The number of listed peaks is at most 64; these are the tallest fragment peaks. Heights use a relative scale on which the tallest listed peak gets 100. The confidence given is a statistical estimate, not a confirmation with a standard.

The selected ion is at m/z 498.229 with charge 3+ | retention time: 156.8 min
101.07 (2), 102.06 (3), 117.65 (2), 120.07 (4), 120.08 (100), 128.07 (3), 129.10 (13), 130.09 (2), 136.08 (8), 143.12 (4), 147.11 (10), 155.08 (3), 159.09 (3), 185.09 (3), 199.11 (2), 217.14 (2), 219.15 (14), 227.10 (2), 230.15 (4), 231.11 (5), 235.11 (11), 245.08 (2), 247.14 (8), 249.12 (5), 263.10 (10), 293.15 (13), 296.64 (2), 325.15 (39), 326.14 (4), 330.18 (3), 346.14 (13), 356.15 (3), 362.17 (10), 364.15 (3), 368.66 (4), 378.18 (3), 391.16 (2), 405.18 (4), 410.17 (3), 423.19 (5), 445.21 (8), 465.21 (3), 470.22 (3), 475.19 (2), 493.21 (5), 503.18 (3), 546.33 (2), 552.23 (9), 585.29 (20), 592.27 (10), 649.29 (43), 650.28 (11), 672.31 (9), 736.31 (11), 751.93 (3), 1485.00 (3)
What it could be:
1) VFDFTFSPEEM[+15.9949]K	secure
Modified residues: oxidation on M11
Elemental formula: C69H97N13O22S
Share of listed intensity explained: 81%
Organism: Homo sapiens
Observed mass: 1491.665 Da
Order not fixed by the main ion series: V1-F2, F4-F6, E10-M11
Ions assigned:
101.07 2 none
102.06 3 imm E
117.65 2 none
120.07 4 none
120.08 100 imm F
128.07 3 none
129.10 13 y1-H2O
130.09 2 y1-NH3
136.08 8 none
143.12 4 none
147.11 10 y1
155.08 3 none
159.09 3 none
185.09 3 int. SP
199.11 2 int. PE-CO
217.14 2 none
219.15 14 a2
227.10 2 int. PE
230.15 4 y2-CH4SO
231.11 5 int. FT-H2O
235.11 11 int. FS
245.08 2 none
247.14 8 b2
249.12 5 int. FT
263.10 10 int. FD
293.15 13 y5-CH4SO^2
296.64 2 none
325.15 39 y5^2
326.14 4 none
330.18 3 none
346.14 13 int. DFT-H2O
356.15 3 int. PEE
362.17 10 b3
364.15 3 int. DFT
368.66 4 y6^2
378.18 3 none
391.16 2 none
405.18 4 y3-H2O
410.17 3 int. FDF
423.19 5 y3
445.21 8 none
465.21 3 none
470.22 3 none
475.19 2 none
493.21 5 none
503.18 3 none
546.33 2 none
552.23 9 y4
585.29 20 y5-CH4SO
592.27 10 b5-H2O
649.29 43 y5
650.28 11 none
672.31 9 y6-CH4SO
736.31 11 y6
751.93 3 none
1485.00 3 none

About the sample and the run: Species: Homo sapiens. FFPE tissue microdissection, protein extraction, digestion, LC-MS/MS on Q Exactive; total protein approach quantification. The sample: material: colorectal tissue, microdissected cells (FFPE); clinical group: cancer. Digestion was done with trypsin. Method used for fragmentation: HCD.